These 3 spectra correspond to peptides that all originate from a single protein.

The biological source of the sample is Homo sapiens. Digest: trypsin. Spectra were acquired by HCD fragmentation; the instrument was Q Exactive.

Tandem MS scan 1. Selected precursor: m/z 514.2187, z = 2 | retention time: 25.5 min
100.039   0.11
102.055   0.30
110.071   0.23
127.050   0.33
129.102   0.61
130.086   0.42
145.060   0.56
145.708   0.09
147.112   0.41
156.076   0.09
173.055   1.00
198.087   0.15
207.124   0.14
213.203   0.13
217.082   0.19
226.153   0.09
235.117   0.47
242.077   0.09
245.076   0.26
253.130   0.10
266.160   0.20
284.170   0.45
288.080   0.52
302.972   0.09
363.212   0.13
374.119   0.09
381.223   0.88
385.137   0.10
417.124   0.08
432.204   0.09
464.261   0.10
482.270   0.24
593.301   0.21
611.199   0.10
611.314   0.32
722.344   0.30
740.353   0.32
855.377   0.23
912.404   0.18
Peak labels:
ion	m/z
y1	147.11
y2	284.17
y3	381.22
y4	482.27
y5	611.31
y6	740.35
y7	855.38
y8	912.40
b2	173.06
b3	288.08
b4	417.12
y1-H2O	129.10
y1-NH3	130.09
y2-H2O	266.16
y3-H2O	363.21
y4-H2O	464.26
y5-H2O	593.30
y6-H2O	722.34
a2	145.06
internal PH-CO	207.12
internal DE-CO	217.08
internal PH	235.12
internal DE	245.08
internal DEE	374.12
imm E	102.06
imm H	110.07
Match: N(+0.98)GDEETPHK (99%)

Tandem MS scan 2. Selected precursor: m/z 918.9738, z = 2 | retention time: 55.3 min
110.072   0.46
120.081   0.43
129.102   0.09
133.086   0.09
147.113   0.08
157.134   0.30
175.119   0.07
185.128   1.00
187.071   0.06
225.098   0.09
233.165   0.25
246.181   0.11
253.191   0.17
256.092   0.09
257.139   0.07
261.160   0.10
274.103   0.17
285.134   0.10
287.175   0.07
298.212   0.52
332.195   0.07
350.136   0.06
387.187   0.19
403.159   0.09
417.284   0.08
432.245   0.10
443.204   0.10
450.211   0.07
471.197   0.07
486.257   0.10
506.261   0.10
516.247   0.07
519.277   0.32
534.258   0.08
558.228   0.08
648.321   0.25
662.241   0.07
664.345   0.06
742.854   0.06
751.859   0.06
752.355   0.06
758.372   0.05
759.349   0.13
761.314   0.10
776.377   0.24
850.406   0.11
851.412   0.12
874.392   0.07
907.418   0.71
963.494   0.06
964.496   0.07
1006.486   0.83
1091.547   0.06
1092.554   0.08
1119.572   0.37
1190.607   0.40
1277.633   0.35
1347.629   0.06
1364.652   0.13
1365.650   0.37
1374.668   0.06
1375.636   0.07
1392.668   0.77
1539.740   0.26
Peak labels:
ion	m/z
y1	147.11
y2	246.18
y4	432.25
y5	519.28
y6	648.32
y7	776.38
y8	907.42
y9	1006.49
y10	1119.57
y11	1190.61
y12	1277.63
y13	1392.67
y14	1539.74
b2	185.13
b3	298.21
y1-H2O	129.10
y7-H2O	758.37
y7-NH3	759.35
y13-H2O	1374.67
y13-NH3	1375.64
a2	157.13
internal GE	187.07
internal LF-CO	233.17
internal N(+0.98)SA-H2O	256.09
internal LF	261.16
internal N(+0.98)SA	274.10
internal ALF	332.20
internal FN(+0.98)S	350.14
internal N(+0.98)SAI	387.19
imm F	120.08
Match: LALFN(+0.98)SAIVMQESGEVK (99%)

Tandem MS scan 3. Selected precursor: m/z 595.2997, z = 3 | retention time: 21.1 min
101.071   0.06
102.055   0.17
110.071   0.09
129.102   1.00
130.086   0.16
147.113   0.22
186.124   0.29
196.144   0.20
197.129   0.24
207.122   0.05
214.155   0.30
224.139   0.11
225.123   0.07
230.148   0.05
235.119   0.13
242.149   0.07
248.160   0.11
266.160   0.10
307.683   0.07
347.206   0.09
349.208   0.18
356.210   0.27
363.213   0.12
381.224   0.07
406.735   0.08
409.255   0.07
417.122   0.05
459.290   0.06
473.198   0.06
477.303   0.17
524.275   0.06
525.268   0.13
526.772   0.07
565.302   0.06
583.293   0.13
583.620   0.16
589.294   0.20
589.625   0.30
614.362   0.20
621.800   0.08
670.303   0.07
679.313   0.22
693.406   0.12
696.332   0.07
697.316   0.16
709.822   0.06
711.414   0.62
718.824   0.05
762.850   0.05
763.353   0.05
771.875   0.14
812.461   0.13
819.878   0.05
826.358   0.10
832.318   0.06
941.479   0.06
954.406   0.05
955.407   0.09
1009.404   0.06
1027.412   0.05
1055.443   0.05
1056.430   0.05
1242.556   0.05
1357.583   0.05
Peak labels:
ion	m/z
y1	147.11
y2	248.16
y3	349.21
y4	477.30
y5	614.36
y5²⁺	307.68
y6	711.41
y6²⁺	356.21
y7	812.46
y7²⁺	406.74
y11²⁺	621.80
y12²⁺	679.31
y14²⁺	771.88
b2	242.15
y1-H2O	129.10
y1-NH3	130.09
y2-H2O	230.15
y4-H2O	459.29
y6-H2O	693.41
y6-H2O²⁺	347.21
y9-H2O²⁺	526.77
y12-H2O²⁺	670.30
y14-NH3²⁺	763.35
b2-H2O	224.14
b2-NH3	225.12
b4-H2O	409.26
b5-NH3	525.27
b7-H2O	696.33
b7-NH3	697.32
b8-NH3	826.36
b9-H2O	954.41
b9-NH3	955.41
a1	101.07
a2	214.16
precursor-H2O³⁺	589.29
precursor-NH3³⁺	589.63
internal GK	186.12
internal PH-CO	207.12
internal PH	235.12
internal HK	266.16
internal PHK	363.21
internal N(+0.98)GDE	417.12
imm E	102.06
imm H	110.07
Match: QLGKN(+0.98)GDEETPHKTTK (99%)

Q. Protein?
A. Protein O-mannosyl-transferase TMTC3 (TMTC3, Q6ZXV5).

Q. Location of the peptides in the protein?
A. LALFNSAIVMQESGEVK (633-649), QLGKNGDEETPHKTTK (874-889), NGDEETPHK (878-886).

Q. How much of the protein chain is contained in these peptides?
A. 33 of 915 residues covered (4%).